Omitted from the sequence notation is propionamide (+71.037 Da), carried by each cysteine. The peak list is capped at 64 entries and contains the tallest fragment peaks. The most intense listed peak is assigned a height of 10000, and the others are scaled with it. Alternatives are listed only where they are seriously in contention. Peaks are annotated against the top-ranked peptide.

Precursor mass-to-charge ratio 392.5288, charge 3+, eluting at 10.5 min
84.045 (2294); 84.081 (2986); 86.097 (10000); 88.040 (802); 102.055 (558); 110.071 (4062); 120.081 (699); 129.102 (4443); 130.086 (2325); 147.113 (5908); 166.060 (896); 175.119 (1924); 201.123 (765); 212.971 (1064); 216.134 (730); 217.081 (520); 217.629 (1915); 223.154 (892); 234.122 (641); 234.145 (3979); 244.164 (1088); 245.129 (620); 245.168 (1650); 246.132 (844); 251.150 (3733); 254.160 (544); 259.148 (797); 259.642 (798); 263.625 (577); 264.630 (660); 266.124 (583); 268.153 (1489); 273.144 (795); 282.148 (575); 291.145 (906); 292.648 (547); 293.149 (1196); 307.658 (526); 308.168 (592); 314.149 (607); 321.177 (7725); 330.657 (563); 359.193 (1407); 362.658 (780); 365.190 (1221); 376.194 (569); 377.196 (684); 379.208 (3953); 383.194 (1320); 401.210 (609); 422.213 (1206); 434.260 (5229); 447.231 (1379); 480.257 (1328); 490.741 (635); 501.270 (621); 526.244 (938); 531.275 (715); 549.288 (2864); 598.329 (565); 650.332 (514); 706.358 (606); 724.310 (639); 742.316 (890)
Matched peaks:
147.113,y1 +K
234.145,y2 +S
321.177,y3 +S
434.260,y4 +L
549.288,y5 +D
650.332,y6 +T
251.150,b2 +LH
379.208,b3 +Q
526.244,b4 +M[Oxidation]
263.625,b4++
314.149,b5++ +T
742.316,b6 +D
129.102,y1-H2O
130.086,y1-NH3
216.134,y2-H2O
531.275,y5-H2O
724.310,b6-H2O
362.658,b6-H2O++
223.154,a2
201.123,int(LS)
217.081,int(TD)
266.124,int(HQ)
84.045,immonium Q-NH3
84.081,immonium K-NH3
86.097,immonium L/I
88.040,immonium D
110.071,immonium H
Best match: LHQM[Oxidation]TDLSSK
Match confidence: confident, 99%
Lower-ranked matches: none
Modified residues: oxidation on M4
Error: -0.6 ppm
Intensity explained: 67%
Bond coverage: 8 of 9
Precursor neutral mass: 1174.565 Da
Stretches of unproven order: L1-H2

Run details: The sample was taken from Bos taurus. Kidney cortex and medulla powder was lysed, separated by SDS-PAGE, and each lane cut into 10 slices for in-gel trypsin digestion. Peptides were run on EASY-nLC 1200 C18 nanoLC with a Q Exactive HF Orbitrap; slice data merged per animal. The sample: strain: German Holstein; material: kidney cortex and medulla; medium: total mixed ration, 15% crude protein. Digestion of the proteins employed trypsin. Acquisition was done on Q Exactive HF.